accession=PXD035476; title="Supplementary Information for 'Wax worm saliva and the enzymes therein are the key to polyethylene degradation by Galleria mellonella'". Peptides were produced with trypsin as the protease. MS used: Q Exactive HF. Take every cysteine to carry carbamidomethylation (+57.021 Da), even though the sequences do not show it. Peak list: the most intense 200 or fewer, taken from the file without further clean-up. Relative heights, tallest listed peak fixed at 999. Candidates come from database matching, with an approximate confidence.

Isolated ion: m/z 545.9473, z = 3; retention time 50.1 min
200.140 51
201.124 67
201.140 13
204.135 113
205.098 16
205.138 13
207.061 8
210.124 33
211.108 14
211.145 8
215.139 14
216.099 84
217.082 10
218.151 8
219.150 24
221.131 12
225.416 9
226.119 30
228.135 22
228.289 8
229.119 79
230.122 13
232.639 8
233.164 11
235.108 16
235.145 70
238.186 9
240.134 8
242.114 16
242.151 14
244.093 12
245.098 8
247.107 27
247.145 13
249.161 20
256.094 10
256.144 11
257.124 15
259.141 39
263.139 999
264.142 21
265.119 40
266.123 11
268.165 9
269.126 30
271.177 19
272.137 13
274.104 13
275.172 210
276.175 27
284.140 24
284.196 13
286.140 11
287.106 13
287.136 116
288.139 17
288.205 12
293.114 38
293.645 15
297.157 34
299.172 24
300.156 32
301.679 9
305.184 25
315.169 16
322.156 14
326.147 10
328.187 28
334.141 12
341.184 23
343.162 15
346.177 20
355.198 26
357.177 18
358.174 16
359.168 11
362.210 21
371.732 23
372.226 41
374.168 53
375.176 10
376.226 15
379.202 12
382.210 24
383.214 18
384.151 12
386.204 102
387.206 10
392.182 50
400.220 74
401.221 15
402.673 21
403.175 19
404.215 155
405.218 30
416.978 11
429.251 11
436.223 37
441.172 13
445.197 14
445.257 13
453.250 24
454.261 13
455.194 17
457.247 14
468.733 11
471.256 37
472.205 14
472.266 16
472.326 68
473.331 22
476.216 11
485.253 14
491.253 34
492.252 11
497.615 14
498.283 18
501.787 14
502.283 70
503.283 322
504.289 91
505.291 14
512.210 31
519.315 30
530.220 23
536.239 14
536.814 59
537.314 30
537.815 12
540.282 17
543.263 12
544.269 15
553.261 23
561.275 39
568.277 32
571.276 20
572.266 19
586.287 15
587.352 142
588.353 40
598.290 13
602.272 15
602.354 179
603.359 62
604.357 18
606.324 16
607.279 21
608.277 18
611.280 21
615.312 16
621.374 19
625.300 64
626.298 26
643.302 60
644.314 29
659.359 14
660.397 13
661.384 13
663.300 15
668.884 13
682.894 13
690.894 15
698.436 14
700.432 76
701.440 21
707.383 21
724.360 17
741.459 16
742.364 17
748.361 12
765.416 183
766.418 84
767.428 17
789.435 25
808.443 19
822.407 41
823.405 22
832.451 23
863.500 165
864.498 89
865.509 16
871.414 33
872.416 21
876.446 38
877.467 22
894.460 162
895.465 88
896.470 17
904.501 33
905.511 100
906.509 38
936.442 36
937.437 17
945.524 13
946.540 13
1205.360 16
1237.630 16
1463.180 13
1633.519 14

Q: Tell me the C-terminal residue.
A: It is lysine (K).

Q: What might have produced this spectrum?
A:
* TGGAIADGVEYVVEAGK (prob. 99%)

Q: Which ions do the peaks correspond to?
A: 204.14 y_2; 205.14 y_2 13C; 216.10 b_3; 242.15 int(GAI); 244.09 int(ADG); 259.14 a_4; 269.13 b_4-H2O; 275.17 y_3; 276.18 y_3 13C; 286.14 int(GVE); 287.14 b_4; 288.14 b_4 13C; 299.17 int(GGAI); 300.16 int(IAD); 301.68 y_6^2+; 328.19 int(VVE); 343.16 int(ADGV); 357.18 int(IADG); 362.21 int(YVV); 372.23 a_5; 382.21 b_5-H2O; 386.20 y_4-H2O; 387.21 y_4-H2O 13C; 392.18 int(VEY); 400.22 b_5; 401.22 b_5 13C; 404.22 y_4; 405.22 y_4 13C; 453.25 b_6-H2O; 471.26 b_6; 491.25 int(VEYV); 492.25 int(VEYV) 13C; 503.28 y_5; 504.29 y_5 13C; 505.29 y_5 13C2; 568.28 b_7-H2O; 586.29 b_7; 602.35 y_6; 603.36 y_6 13C; 615.31 a_8; 625.30 b_8-H2O; 626.30 b_8-H2O 13C; 643.30 b_8; 724.36 b_9-H2O; 765.42 y_7; 766.42 y_7 13C; 767.43 y_7 13C2; 871.41 b_10; 872.42 b_10 13C; 876.45 y_8-H2O; 894.46 y_8; 895.47 y_8 13C; 896.47 y_8 13C2

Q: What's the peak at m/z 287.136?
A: The peak at m/z 287.136 is b_4: the first 4 residues (TGGA), charge 1+.